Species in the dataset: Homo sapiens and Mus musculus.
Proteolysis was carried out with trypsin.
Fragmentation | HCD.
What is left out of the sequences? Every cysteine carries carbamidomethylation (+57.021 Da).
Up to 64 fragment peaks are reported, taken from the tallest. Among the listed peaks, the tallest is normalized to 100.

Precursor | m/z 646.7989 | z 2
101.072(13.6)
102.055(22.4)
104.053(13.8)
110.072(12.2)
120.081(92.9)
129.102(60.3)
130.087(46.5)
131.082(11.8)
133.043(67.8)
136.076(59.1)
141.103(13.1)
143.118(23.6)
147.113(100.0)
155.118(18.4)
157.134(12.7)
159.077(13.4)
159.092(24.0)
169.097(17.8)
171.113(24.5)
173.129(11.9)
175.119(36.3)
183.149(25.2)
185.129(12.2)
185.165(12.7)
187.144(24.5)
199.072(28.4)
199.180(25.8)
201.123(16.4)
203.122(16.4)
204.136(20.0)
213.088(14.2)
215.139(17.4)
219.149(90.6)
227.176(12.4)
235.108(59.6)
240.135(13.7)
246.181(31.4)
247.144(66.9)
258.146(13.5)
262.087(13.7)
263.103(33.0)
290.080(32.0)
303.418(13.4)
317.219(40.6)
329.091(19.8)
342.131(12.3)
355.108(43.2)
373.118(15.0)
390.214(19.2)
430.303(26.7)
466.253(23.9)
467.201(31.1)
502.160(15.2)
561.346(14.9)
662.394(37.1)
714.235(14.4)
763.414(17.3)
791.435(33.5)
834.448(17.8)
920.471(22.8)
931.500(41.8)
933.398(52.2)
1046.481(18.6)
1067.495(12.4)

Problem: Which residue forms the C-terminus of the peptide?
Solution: K (lysine).

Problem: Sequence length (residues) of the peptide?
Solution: Residue count: 11.

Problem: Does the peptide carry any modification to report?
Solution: Yes: cyclisation to pyroglutamate on the N-terminus.

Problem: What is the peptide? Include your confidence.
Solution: [Gln->pyro-Glu]-QTCEETMLAVK (confident)

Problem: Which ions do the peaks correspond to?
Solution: immonium Q (101.072), immonium E (102.055), immonium M (104.053), y1-18 (129.102), y1-17 (130.087), immonium C(cam) (133.043), y1 (147.113), b2 (213.088), y2 (246.181), y3 (317.219), b3-18 (355.108), b3 (373.118), y4 (430.303), b4 (502.160), y5 (561.346), y6 (662.394), b6-18 (714.235), y7 (791.435), y8 (920.471)

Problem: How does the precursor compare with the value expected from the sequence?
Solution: The deviation from the calculated m/z of 646.7967 is +3.4 ppm.

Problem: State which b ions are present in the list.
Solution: b2, b3 and b4.

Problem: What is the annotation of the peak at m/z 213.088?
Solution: The peak at m/z 213.088 is the ion b2, which here means the first 2 residues (QT), charge 1+.